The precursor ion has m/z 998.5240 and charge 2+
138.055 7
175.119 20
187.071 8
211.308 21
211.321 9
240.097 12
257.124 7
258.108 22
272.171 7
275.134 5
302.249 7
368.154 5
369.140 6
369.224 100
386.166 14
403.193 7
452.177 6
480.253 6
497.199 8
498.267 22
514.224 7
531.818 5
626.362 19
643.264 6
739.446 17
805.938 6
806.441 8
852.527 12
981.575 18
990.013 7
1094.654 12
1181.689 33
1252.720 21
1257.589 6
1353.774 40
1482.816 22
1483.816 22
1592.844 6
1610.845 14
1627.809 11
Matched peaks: 175.119 [y1]; 187.071 [internal GE]; 240.097 [b3-H2O]; 257.124 [internal QQ]; 258.108 [b3]; 272.171 [y2]; 368.154 [b4-H2O]; 369.140 [b4-NH3]; 369.224 [y3]; 386.166 [b4]; 480.253 [y4-H2O]; 497.199 [b5-NH3]; 498.267 [y4]; 514.224 [b5]; 626.362 [y5]; 643.264 [b6]; 739.446 [y6]; 805.938 [y14²⁺]; 806.441 [y14²⁺+i]; 852.527 [y7]; 981.575 [y8]; 990.013 [prec-NH3²⁺]; 1094.654 [y9]; 1181.689 [y10]; 1252.720 [y11]; 1257.589 [b12]; 1353.774 [y12]; 1482.816 [y13]; 1483.816 [y13+i]; 1627.809 [b15]
First choice: AGEQQETASLELLKEPPR
Reliability: 99%
Mods: none; Monoisotopic mass: 1995.0273 Da; Explained intensity: 85%; Backbone bonds with an ion: 15 of 17; Source protein: Nuclear mitotic apparatus protein 1 (Numa1, E9Q7G0); Protein's organism: Mus musculus; Observed mass: 1995.033 Da

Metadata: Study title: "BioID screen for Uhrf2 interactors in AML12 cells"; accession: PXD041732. In terms of species, the sample is from Mus musculus. Conditions of this sample: strain: AML12; material: hepatocyte cell line cells; genotype: doxycycline-inducible Uhrf2-BioID; treatment: doxycycline + MG-132; dose: doxycycline 10 ug/ml, MG-132 5 uM; medium: DMEM, 10% FBS, 1% penicillin/streptomycin, 50 uM biotin; extract: streptavidin pull-down of biotinylated proteins. Proteins were subjected to digestion with trypsin. Mass spectrometer used: Q Exactive HF.